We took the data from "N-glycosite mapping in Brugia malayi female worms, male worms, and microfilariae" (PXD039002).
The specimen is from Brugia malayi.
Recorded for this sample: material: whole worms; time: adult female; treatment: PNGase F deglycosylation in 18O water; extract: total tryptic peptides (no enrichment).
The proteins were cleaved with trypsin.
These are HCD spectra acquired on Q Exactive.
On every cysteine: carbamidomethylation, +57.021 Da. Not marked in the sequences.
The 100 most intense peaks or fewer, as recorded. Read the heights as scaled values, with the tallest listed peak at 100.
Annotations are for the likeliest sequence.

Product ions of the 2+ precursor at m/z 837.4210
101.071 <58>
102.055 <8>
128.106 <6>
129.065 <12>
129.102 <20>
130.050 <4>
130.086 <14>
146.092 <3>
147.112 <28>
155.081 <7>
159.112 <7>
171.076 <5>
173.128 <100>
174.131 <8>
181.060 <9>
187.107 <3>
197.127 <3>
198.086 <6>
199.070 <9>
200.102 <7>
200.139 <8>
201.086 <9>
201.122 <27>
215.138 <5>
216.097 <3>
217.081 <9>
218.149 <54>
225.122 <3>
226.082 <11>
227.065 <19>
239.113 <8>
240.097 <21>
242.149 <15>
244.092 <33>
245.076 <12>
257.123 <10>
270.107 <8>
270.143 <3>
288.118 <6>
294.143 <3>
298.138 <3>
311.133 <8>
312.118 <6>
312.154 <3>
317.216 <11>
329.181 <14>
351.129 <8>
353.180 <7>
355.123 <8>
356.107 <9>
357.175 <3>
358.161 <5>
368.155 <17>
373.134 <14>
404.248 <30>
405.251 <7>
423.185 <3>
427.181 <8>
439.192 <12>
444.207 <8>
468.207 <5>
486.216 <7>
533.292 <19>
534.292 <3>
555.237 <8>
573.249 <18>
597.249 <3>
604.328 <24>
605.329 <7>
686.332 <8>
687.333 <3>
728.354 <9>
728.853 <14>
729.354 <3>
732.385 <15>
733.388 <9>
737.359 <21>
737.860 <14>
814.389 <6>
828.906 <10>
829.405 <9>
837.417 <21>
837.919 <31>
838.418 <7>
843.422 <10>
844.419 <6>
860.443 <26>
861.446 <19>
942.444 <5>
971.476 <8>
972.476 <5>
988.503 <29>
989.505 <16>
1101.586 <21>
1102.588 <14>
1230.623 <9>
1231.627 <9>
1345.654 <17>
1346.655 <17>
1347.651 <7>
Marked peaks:
- Imm-Q, 101.071
- Imm-E, 102.055
- y(1)-H2O, 129.102
- y(1)-NH3, 130.086
- y(1), 147.112
- internal SV-CO, 159.112
- a(2), 173.128
- a(2) isotope, 174.131
- internal SV, 187.107
- internal ES-H2O, 199.070
- internal QA, 200.102
- y(2)-H2O, 200.139
- internal AE, 201.086
- b(2), 201.122
- internal QD-CO, 216.097
- internal ES, 217.081
- y(2), 218.149
- internal DE-H2O, 227.065
- internal LQ, 242.149
- internal QD, 244.092
- internal DE, 245.076
- internal QQ, 257.123
- internal AES-H2O, 270.107
- internal AES, 288.118
- b(3)-NH3, 312.154
- y(3), 317.216
- b(3), 329.181
- internal QDE-H2O, 355.123
- internal LQD, 357.175
- internal DEL, 358.161
- internal QDE, 373.134
- y(4), 404.248
- y(4) isotope, 405.251
- b(4)-NH3, 427.181
- b(4), 444.207
- internal LQDE, 486.216
- y(5), 533.292
- y(5) isotope, 534.292
- b(5)-H2O, 555.237
- b(5), 573.249
- y(6), 604.328
- y(6) isotope, 605.329
- b(6), 686.332
- b(6) isotope, 687.333
- y(13)-H2O²⁺, 728.354
- y(13)-NH3²⁺, 728.853
- y(13)-NH3²⁺ isotope, 729.354
- y(7), 732.385
- y(7) isotope, 733.388
- y(13)²⁺, 737.359
- y(13)²⁺ isotope, 737.860
- b(7), 814.389
- precursor-NH3²⁺, 828.906
- precursor-NH3²⁺ isotope, 829.405
- precursor²⁺, 837.417
- precursor²⁺ isotope, 837.919
- precursor²⁺ 2nd isotope, 838.418
- y(8)-NH3, 843.422
- y(8)-NH3 isotope, 844.419
- y(8), 860.443
- y(8) isotope, 861.446
- b(8), 942.444
- y(9)-NH3, 971.476
- y(9)-NH3 isotope, 972.476
- y(9), 988.503
- y(9) isotope, 989.505
- y(10), 1101.586
- y(10) isotope, 1102.588
- y(11), 1230.623
- y(11) isotope, 1231.627
- y(12), 1345.654
- y(12) isotope, 1346.655
- y(12) 2nd isotope, 1347.651
Possible identities:
* SLQDELQQQAESVAK (firm, 99%)
PTMs: none
Chemical formula: C69H116N20O28
Theoretical neutral mass: 1672.8268 Da
Precursor error: +0.4 ppm